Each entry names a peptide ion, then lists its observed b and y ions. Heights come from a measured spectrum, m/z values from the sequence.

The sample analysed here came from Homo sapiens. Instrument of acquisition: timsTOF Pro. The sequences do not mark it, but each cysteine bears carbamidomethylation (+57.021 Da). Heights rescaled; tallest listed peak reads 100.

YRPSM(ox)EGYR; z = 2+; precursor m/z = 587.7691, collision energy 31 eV
320.17:83 [b2]
338.18:86 [y2]
395.20:79 [y3]
504.26:14 [b4]
524.25:54 [y4]
651.29:53 [b5]
671.28:15 [y5]
758.31:14 [y6]
780.33:61 [b6]
837.36:88 [b7]
855.37:100 [y7]
1000.42:36 [b8]

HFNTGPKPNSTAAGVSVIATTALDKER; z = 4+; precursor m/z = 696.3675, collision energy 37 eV
274.15:14 [y4(2+)]
285.13:23 [b2]
366.21:3 [y6(2+)]
399.18:18 [b3]
416.73:24 [y7(2+)]
432.26:53 [y3]
440.23:21 [b8(2+)]
467.25:28 [y8(2+)]
497.25:24 [b9(2+)]
500.23:6 [b4]
502.77:23 [y9(2+)]
540.76:18 [b10(2+)]
547.28:66 [y4]
557.25:39 [b5]
559.31:24 [y10(2+)]
591.29:22 [b11(2+)]
608.85:22 [y11(2+)]
626.81:45 [b12(2+)]
652.36:17 [y12(2+)]
654.30:8 [b6]
660.37:46 [y5]
662.33:34 [b13(2+)]
690.84:75 [b14(2+)]
731.40:58 [y6]
740.37:20 [b15(2+)]
765.93:21 [y15(2+)]
782.39:12 [b7]
783.89:19 [b16(2+)]
832.45:52 [y7]
833.42:23 [b17(2+)]
851.97:17 [y17(2+)]
889.96:26 [b18(2+)]
895.49:14 [y18(2+)]
925.48:6 [b19(2+)]
933.50:64 [y8]
976.01:17 [b20(2+)]
993.49:15 [b9]
1004.54:100 [y9]
1080.52:15 [b10]
1117.62:12 [y10]
1118.59:19 [b23(2+)]
1216.69:17 [y11]
1249.66:9 [y25(2+)]
1252.61:13 [b12]
1303.72:12 [y12]
1380.67:7 [b14]

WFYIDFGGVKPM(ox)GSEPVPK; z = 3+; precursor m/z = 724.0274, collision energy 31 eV
244.17:38 [y2]
334.15:100 [b2]
343.23:42 [y3]
440.29:17 [y4]
479.24:42 [y9(2+)]
497.22:93 [b3]
543.29:36 [y10(2+)]
610.30:22 [b4]
621.33:39 [y12(2+)]
649.84:42 [y13(2+)]
713.38:15 [y7]
723.38:50 [y14(2+)]
725.33:53 [b5]
780.89:66 [y15(2+)]
837.43:32 [y16(2+)]
914.42:31 [b16(2+)]
918.96:55 [y17(2+)]
957.47:18 [y9]
992.50:50 [y18(2+)]
1085.51:7 [b9]
1085.57:13 [y10]